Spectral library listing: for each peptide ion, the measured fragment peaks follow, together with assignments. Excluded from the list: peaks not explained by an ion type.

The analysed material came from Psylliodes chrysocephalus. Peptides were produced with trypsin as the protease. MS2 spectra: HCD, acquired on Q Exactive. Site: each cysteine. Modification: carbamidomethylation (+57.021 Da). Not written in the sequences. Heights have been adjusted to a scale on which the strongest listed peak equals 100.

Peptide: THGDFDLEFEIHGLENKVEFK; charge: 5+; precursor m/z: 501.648
195.088	16	HG internal
201.123	23	DL-CO internal
215.139	22	LE-CO internal
229.117	8	DL internal
239.114	40	b2
243.134	12	LE internal
249.123	35	EF-CO internal
251.150	8	IH internal
259.107	12	EF-H2O internal
277.119	25	EF internal
294.181	39	y2
296.134	4	b3
382.720	14	y6^2+
405.212	10	y3-H2O
411.160	25	b4
423.223	10	y3
438.579	9	y11^3+
522.291	21	y4
530.235	8	a5
530.615	35	y13^3+
532.293	23	y9^2+
558.228	30	b5
592.310	11	y10-NH3^2+
600.823	53	y10^2+
655.243	4	b6-H2O
657.361	27	y11^2+
673.256	100	b6
712.876	8	y12-H2O^2+
713.367	10	y12-NH3^2+
721.884	21	y12^2+
764.424	8	y6
786.342	11	b7
795.412	24	y13^2+
859.939	7	y14^2+
1063.573	16	y9
Conf.: 99%

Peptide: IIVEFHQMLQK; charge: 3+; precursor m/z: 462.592
102.056	3	imm(E)
110.072	12	imm(H)
120.081	26	imm(F)
129.102	27	y1-H2O
130.086	15	y1-NH3
147.113	26	y1
185.165	23	IV-CO internal
199.180	100	a2
201.123	24	VE-CO internal
213.160	12	IV internal
227.175	23	b2
229.118	21	VE internal
257.161	7	y2-H2O
258.143	14	y2-NH3
275.171	9	y2
285.136	8	FH internal
342.202	3	IVE internal
388.256	6	y3
392.711	21	y6^2+
413.192	3	FHQ internal
466.245	29	y7^2+
513.246	7	VEFH internal
519.297	10	y4
521.759	16	y8-H2O^2+
530.766	12	y8^2+
580.301	50	y9^2+
630.329	7	y5-NH3
636.840	15	y10^2+
647.354	17	y5
784.414	17	y6
914.447	4	y7-NH3
931.480	15	y7
1060.525	10	y8
Conf.: 99%